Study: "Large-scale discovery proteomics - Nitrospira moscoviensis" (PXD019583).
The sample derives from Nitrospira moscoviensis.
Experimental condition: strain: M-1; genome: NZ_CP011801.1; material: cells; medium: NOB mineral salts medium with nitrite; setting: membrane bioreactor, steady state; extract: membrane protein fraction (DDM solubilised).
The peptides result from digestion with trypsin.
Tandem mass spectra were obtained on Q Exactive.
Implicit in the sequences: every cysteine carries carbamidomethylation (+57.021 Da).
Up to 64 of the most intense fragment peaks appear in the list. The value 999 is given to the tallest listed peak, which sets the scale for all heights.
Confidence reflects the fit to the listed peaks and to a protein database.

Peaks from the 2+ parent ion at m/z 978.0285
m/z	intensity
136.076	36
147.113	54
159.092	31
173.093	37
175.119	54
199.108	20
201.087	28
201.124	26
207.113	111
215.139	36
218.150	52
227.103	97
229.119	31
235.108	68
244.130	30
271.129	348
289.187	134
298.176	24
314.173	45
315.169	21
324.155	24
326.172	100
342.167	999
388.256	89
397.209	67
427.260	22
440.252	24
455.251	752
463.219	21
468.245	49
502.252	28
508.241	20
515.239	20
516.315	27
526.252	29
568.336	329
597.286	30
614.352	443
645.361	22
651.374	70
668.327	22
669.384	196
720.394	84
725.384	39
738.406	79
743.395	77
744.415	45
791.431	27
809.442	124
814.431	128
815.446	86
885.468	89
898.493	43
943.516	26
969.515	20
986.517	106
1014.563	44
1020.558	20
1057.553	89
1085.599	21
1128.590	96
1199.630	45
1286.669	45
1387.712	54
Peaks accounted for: 147.11 [y1 +K] | 218.15 [y2 +A] | 289.19 [y3 +A] | 388.26 [y4 +V] | 614.35 [y6 +PE] | 743.40 [y7 +E] | 814.43 [y8 +A] | 885.47 [y9 +A] | 986.52 [y10 +T] | 1057.55 [y11 +A] | 1128.59 [y12 +A] | 1199.63 [y13 +A] | 1286.67 [y14 +S] | 1387.71 [y15 +T] | 271.13 [b2 +(fo)-LE] | 342.17 [b3 +A] | 455.25 [b4 +L] | 568.34 [b5 +L] | 669.38 [b6 +T] | 898.49 [b9 +SAA] | 201.12 [y2-NH3] | 725.38 [y7-H2O] | 324.16 [b3-H2O] | 651.37 [b6-H2O] | 738.41 [b7-H2O] | 809.44 [b8-H2O] | 314.17 [a3] | 173.09 [AT internal] | 199.11 [EP-CO internal] | 201.09 [EA internal] | 215.14 [LT internal] | 227.10 [EP internal] | 229.12 [EV internal] | 244.13 [AAT internal] | 315.17 [AAAT internal] | 326.17 [PEV internal] | 397.21 [PEVA internal] | 468.25 [PEVAA internal]
Interpretation: (fo)-LEALLTSAAATAAEPEVAAK (90%)
Molecular formula: C85H143N21O31 | Intensity explained: 84% | Bonds covered: 17 of 19 | Protein match: Large ribosomal subunit protein bL25 (rplY, A0A0K2G7Z5) | Residues: 192-211 | Taxon: Nitrospira moscoviensis | Observed mass: 1954.042 Da